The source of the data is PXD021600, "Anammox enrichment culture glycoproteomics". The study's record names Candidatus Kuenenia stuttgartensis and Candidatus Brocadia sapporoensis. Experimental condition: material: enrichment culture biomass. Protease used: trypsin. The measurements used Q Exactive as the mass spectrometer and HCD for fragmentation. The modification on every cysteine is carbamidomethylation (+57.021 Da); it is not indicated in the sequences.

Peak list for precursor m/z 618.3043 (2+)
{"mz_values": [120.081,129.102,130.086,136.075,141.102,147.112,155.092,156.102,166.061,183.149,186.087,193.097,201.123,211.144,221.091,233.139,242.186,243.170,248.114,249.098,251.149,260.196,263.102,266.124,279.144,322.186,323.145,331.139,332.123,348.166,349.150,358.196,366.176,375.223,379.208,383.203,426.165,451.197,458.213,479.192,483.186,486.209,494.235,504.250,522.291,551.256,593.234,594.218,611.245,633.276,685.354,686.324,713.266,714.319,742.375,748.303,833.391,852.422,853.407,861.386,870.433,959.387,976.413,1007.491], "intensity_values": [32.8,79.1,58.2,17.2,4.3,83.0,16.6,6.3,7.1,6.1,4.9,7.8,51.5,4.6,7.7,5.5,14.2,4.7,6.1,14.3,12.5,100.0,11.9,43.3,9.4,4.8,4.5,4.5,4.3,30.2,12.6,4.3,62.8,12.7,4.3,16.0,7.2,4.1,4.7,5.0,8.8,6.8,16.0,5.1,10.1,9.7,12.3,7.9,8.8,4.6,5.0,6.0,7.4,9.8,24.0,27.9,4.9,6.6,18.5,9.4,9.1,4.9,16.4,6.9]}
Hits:
1) DIHQGYFDLK (0.50)
2) DLHQGYFDLK (0.50)
Neutral mass: 1234.594 Da
Fragment annotation (best match):
120.081  imm F
129.102  y1-H2O
130.086  y1-NH3
136.075  imm Y
147.112  y1
186.087  internal-QG
193.097  internal-GY-CO
201.123  a2
221.091  internal-GY
242.186  y2-H2O
243.170  y2-NH3
251.149  internal-IH
260.196  y2
263.102  internal-FD
266.124  internal-HQ
323.145  internal-HQG
348.166  b3-H2O
349.150  b6-NH3(2+)
358.196  y3-NH3
366.176  b3
375.223  y3
379.208  internal-IHQ
426.165  internal-YFD
483.186  internal-GYFD
486.209  internal-HQGY
494.235  b4
504.250  y8(2+)
522.291  y4
551.256  b5
685.354  y5
686.324  a6
714.319  b6
742.375  y6
833.391  a7
852.422  y7-H2O
853.407  y7-NH3
861.386  b7
870.433  y7
959.387  b8-NH3
976.413  b8
1007.491  y8